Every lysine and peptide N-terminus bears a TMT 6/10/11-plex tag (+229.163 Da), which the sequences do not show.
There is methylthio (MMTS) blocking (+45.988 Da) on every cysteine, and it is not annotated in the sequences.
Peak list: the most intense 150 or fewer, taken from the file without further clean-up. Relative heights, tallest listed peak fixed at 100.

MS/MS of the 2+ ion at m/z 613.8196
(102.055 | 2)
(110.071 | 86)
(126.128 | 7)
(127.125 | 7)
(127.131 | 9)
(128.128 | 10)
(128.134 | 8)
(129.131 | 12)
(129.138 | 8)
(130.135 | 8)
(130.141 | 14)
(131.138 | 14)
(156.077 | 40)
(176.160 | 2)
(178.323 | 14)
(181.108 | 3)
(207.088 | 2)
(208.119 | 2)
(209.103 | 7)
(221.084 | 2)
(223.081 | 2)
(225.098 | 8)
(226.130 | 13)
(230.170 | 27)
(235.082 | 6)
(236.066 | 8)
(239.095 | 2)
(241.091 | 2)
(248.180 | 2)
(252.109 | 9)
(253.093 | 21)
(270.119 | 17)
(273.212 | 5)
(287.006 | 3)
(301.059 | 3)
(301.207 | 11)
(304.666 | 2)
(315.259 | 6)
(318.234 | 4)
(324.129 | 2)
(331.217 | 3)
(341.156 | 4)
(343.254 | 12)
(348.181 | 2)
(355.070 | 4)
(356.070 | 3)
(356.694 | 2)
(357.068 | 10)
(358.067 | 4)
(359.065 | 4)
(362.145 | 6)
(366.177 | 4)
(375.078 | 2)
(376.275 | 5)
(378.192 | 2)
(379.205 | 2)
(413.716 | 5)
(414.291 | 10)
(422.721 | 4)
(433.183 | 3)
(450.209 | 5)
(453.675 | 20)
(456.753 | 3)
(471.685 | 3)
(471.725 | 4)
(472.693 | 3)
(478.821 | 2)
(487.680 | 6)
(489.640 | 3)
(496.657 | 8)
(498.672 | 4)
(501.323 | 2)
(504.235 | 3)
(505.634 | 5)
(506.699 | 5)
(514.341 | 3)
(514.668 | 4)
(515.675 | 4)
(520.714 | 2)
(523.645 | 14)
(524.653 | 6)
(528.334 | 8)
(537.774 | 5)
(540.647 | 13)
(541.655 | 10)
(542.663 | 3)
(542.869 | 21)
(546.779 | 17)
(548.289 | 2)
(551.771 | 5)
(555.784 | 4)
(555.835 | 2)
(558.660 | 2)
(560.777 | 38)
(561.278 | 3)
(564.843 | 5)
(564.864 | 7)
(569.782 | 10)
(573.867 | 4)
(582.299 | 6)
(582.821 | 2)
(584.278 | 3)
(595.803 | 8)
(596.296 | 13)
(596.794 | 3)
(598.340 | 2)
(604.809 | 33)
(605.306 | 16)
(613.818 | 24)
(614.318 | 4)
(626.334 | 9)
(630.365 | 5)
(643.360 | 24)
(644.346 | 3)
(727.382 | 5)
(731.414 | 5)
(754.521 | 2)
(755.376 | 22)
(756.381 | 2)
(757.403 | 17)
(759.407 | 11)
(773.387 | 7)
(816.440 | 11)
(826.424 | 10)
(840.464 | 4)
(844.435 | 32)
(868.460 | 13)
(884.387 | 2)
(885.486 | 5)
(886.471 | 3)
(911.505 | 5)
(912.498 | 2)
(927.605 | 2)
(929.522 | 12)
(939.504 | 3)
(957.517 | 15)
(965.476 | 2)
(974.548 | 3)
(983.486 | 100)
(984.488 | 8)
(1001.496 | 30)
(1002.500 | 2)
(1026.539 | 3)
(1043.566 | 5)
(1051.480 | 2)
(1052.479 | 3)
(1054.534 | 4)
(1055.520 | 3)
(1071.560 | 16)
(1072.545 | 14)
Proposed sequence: IANDNSLNH
Assignment confidence: confident
Other possibilities: none in contention
Modified residues: only the fixed ones
Theoretical neutral mass: 1225.6254 Da
Backbone bonds with an ion: 8 of 8
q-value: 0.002
Neutral mass: 1225.625 Da
Peptide ends: one end was not made by the enzyme
Order not fixed by the main ion series: none
Annotation:
  110.071 H immonium
  126.128 reporter
  127.125 reporter
  127.131 reporter
  128.128 reporter
  128.134 reporter
  129.131 reporter
  129.138 reporter
  130.135 reporter
  130.141 reporter
  131.138 reporter
  156.077 y1+
  230.170 intact tag
  252.109 y2-H2O+
  253.093 y2-NH3+
  270.119 y2+
  315.259 a1+
  343.254 b1+
  366.177 y3-NH3+
  414.291 b2+
  528.334 b3+
  584.278 y5+
  604.809 p-H2O++
  605.306 p-H2O++ 13C
  613.818 p++
  614.318 p++ 13C
  626.334 b4-NH3+
  643.360 b4+
  757.403 b5+
  816.440 a6+
  826.424 b6-H2O+
  844.435 b6+
  884.387 y8+
  929.522 a7+
  939.504 b7-H2O+
  957.517 b7+
  1043.566 a8+
  1054.534 b8-NH3+
  1071.560 b8+

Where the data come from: Sample from Mus musculus. Conditions of this sample: strain: C57BL/6J; material: quadriceps muscle; extract: TiO2 phosphopeptide enrichment (acetyl-lysine flow-through); sex: male; mixed groups: young, aged, aged + Corylin, pooled reference. Digest: trypsin. The data come from Orbitrap Fusion Lumos.